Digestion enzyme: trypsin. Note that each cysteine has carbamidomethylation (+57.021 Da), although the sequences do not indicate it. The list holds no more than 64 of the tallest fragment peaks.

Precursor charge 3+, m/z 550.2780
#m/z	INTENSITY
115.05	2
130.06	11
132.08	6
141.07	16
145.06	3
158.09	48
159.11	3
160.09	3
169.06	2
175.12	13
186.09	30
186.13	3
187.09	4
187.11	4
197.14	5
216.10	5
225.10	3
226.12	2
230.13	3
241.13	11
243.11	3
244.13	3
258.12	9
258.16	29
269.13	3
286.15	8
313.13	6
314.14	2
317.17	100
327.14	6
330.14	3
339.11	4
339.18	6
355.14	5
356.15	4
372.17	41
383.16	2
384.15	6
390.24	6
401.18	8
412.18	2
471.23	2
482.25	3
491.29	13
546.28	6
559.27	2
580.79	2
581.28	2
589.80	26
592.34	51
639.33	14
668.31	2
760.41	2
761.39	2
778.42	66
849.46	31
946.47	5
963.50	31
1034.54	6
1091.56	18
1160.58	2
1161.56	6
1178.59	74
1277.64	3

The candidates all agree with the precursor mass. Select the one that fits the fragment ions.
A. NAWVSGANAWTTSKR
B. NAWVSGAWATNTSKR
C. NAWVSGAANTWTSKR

A (NAWVSGANAWTTSKR). A count of matched b and y ions gives 18 for A, 15 for B and 16 for C.

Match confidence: 0.99
Explained peaks: 1178.59 y11, 778.42 y6, 592.34 y5, 158.09 a2, 372.17 b3, 963.50 y8, 849.46 y7, 186.09 b2, 258.16 WV-CO internal, 589.80 y11^2, 1091.56 y10, 639.33 y12^2, 491.29 y4, 175.12 y1, 258.12 AW internal, 286.15 WV internal, 1161.56 y11-NH3, 546.28 y10^2, 1034.54 y9, 390.24 y3, 216.10 SGA internal, 355.14 b3-NH3, 946.47 y8-NH3, 187.11 VS internal, 145.06 SG internal, 243.11 GAN internal, 1277.64 y12, 159.11 VS-CO internal, 230.13 AW-CO internal, 482.25 y8^2, 244.13 VSG internal, 330.14 SGAN internal, 760.41 y6-H2O, 471.23 b4, 226.12 VSG-H2O internal, 580.79 y11-H2O^2, 169.06 b2-NH3, 581.28 y11-NH3^2, 1160.58 y11-H2O, 668.31 b7-H2O, 314.14 GANA internal, 761.39 y6-NH3